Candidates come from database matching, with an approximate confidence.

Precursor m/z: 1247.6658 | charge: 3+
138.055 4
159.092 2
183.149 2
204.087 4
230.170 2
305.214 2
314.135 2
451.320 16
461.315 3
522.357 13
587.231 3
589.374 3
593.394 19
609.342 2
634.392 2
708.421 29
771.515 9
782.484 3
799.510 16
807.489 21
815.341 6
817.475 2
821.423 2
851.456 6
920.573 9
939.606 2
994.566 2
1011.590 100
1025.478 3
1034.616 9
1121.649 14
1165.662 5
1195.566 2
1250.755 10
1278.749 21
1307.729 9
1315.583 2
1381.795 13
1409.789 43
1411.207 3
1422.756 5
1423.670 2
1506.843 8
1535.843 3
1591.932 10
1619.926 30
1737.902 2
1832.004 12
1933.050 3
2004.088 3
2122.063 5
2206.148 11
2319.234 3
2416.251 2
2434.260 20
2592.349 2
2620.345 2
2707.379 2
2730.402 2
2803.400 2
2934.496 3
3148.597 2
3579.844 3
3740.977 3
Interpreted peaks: y(1)+ +K[TMTpro] = 451.320 | y(2)+ +A = 522.357 | y(3)+ +A = 593.394 | y(4)+ +D = 708.421 | y(5)+ +V = 807.489 | y(6)+ +L = 920.573 | y(7)+ +N = 1034.616 | y(8)+ +S = 1121.649 | y(9)+ +W = 1307.729 | y(10)+ +D = 1422.756 | y(11)+ +L = 1535.843 | y(13)+ +SD = 1737.902 | y(17)+ = 2122.063 | y(23)+ = 2730.402 | b(1)+ +[TMTpro]-R = 461.315 | b(2)+ +Q = 589.374 | b(4)+ +PI = 799.510 | b(6)+ +PD = 1011.590 | b(8)+ +PG = 1165.662 | b(9)+ +L = 1278.749 | b(10)+ +M = 1409.789 | b(11)+ +P = 1506.843 | b(12)+ +L = 1619.926 | b(14)+ +PD = 1832.004 | b(15)+ +T = 1933.050 | b(16)+ +A = 2004.088 | b(18)+ +SD = 2206.148 | b(19)+ +L = 2319.234 | b(20)+ +D = 2434.260 | b(21)+ +W = 2620.345 | b(22)+ +S = 2707.379 | b(23)++ +N = 1411.207 | b(24)+ +L = 2934.496 | b(26)+ +VD = 3148.597 | b(4)-NH3+ = 782.484 | b(6)-NH3+ = 994.566 | b(20)-H2O+ = 2416.251 | b(23)-H2O+ = 2803.400 | a(4)+ = 771.515 | a(9)+ = 1250.755 | a(10)+ = 1381.795 | a(12)+ = 1591.932 | a(21)+ = 2592.349 | precursor+ = 3740.977 | internal PDT = 314.135 | internal PDTASD = 587.231 | internal PGLMPL = 609.342 | immonium W = 159.092 | tag ion = 305.214
Matches:
- [TMTpro]-RQPIPDPGLMPLPDTASDLDWSNLVDAAK[TMTpro] | 99%
Precursor mass error: +0.4 ppm | Bonds covered: 23 of 28 | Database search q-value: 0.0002 | Observed mass: 3739.976 Da

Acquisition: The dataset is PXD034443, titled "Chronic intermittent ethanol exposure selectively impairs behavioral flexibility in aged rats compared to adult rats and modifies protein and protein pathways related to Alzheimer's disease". This sample is of Rattus norvegicus origin. Sample details: material: hippocampus; time: aged (70 weeks old at start); tmt mix: ethanol gavage and water gavage rats; fraction: 1. The digesting enzyme was trypsin. Instrument used: Q Exactive HF.